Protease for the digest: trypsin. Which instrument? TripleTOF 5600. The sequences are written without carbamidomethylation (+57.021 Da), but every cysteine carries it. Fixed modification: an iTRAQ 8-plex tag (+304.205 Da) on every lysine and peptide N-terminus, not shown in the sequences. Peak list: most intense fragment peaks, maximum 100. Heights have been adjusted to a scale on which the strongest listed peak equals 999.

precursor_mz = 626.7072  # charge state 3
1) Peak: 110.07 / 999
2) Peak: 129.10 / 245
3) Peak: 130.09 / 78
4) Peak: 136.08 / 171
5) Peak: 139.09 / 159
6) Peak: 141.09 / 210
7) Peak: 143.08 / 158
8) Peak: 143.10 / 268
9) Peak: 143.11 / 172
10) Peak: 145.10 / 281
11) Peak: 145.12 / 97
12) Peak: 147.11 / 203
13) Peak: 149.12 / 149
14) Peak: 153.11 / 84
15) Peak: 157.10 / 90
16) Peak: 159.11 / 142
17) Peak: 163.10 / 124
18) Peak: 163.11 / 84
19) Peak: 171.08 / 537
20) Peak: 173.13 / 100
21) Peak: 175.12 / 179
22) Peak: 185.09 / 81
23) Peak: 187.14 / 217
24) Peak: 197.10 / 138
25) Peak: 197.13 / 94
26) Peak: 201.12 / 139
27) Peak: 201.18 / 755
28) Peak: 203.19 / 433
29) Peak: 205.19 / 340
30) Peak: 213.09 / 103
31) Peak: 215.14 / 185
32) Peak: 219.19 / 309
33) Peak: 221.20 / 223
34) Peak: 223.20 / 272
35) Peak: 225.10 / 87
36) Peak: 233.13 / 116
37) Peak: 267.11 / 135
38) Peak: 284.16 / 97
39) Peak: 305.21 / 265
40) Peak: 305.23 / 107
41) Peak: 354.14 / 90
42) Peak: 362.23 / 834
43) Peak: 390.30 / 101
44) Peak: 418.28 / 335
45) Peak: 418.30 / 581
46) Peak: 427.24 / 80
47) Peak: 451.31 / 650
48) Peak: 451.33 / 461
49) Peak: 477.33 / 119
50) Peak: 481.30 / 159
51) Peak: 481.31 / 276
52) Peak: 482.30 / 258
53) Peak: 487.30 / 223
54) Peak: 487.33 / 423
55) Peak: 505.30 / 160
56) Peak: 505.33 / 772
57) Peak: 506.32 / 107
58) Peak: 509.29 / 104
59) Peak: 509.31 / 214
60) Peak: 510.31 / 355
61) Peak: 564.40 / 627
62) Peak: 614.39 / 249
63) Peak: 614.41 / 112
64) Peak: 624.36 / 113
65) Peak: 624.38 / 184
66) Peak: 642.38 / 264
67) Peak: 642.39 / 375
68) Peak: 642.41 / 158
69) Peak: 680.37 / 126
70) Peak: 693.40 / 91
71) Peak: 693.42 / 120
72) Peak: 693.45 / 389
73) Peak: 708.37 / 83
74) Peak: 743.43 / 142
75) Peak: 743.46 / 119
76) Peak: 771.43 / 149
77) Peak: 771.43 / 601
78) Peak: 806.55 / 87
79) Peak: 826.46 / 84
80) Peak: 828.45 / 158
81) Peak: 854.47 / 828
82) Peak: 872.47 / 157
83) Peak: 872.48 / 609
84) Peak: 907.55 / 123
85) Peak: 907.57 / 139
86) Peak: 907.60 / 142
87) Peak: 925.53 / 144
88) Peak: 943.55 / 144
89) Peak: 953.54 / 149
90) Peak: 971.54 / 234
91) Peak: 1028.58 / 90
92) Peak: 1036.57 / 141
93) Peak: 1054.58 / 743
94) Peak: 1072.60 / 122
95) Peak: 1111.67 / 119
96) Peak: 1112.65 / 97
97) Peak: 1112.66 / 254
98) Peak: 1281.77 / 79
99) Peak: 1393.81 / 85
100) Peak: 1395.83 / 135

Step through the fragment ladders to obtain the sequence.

In neutral form, the 3+ precursor at m/z 626.7072 has a mass of 1877.100 Da.

Reading from the C-terminal end, the y series starts at water plus a proton (19.018):
y2 564.40: +545.38 = a gap, perhaps K(+304.21) + L/I
y3 693.45: +129.05 = E
y5 907.57: +214.12 = a gap, perhaps L/I + T
MH+ - last y ion: 970.54 = an open gap

b ladder from the N-terminus, baseline proton = 1.007:
b1 418.30: +417.29 = L/I with the terminal +304.21
b2 505.33: +87.03 = S
b3 642.39: +137.06 = H
b4 771.43: +129.04 = E
b5 872.48: +101.05 = T
b6 971.54: +99.06 = V
b7 1072.60: +101.06 = T

b 1072.60 plus y 693.45 differs from the neutral mass plus two protons by 113.06 = L/I

These steps get as far as LSHETVTLE{545.38}, leaving the gaps open. L stands for leucine or isoleucine, which have the same mass.

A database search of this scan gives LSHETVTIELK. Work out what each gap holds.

Gap 545.38 -> LK[iTRAQ8plex] (545.384)
The whole peptide comes to 1877.108 Da, against 1877.100 measured.

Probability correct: 0.99
Interpreted peaks: 564.40 y2; 693.45 y3; 907.57 y5; 418.30 b1; 505.33 b2; 642.39 b3; 771.43 b4; 872.48 b5; 971.54 b6; 1072.60 b7; 487.33 b2-H2O; 624.38 b3-H2O; 854.47 b5-H2O; 953.54 b6-H2O; 1054.58 b7-H2O; 390.30 a1; 477.33 a2; 614.39 a3; 943.55 a6; 354.14 internal-SHE; 110.07 imm(H)